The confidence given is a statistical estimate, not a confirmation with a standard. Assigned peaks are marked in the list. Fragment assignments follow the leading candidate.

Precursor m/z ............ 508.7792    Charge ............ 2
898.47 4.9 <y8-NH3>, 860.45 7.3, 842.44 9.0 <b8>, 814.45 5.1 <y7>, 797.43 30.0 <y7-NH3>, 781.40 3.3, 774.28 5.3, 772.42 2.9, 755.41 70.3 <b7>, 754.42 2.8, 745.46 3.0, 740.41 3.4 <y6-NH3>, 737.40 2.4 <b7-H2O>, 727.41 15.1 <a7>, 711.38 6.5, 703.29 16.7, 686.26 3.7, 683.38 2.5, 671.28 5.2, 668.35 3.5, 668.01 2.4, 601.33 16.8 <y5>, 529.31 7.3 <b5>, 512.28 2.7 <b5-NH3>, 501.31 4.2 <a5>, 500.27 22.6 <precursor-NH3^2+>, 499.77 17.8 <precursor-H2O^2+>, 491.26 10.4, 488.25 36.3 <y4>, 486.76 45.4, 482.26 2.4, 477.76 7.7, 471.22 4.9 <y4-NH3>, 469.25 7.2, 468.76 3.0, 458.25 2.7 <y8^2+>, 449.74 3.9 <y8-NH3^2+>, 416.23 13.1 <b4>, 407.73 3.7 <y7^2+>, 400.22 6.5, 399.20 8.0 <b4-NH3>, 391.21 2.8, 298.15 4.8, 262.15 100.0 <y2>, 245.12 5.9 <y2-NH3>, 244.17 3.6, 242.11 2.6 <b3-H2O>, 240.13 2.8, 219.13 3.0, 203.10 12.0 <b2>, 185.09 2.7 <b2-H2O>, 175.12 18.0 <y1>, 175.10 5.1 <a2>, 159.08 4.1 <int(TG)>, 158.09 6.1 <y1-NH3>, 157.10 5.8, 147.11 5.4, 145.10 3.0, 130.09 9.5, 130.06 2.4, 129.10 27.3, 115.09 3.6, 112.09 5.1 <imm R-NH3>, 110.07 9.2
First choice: TTGRIPESR - 0.99
PTMs: none
Calculated mass: 1015.5411 Da
Error: +2.7 ppm
Explained intensity: 66%
Bond coverage: 6 of 8
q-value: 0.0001
Residues whose order the peaks leave open: G3-R4, P6-E7

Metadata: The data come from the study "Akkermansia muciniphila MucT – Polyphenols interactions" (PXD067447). Organism(s): Akkermansia muciniphila ATCC BAA-835. The study examines how the gut bacterium Akkermansia muciniphila MucT adapts at the proteome level to dietary proanthocyanidins, with attention to iron acquisition and xenosiderophore uptake. Cultures were grown in basal medium with cranberry PACs, grape skin PACs, urolithin A or a vehicle control, in triplicate, and harvested after 12 and 21 hours. Recorded for this sample: strain: MucT (ATCC BAA-835); material: cells; medium: basal medium; treatment: vehicle control; time: 12 h. The protein sample was treated with trypsin for digestion. Instrument: Orbitrap Exploris 480 (fragmentation by HCD).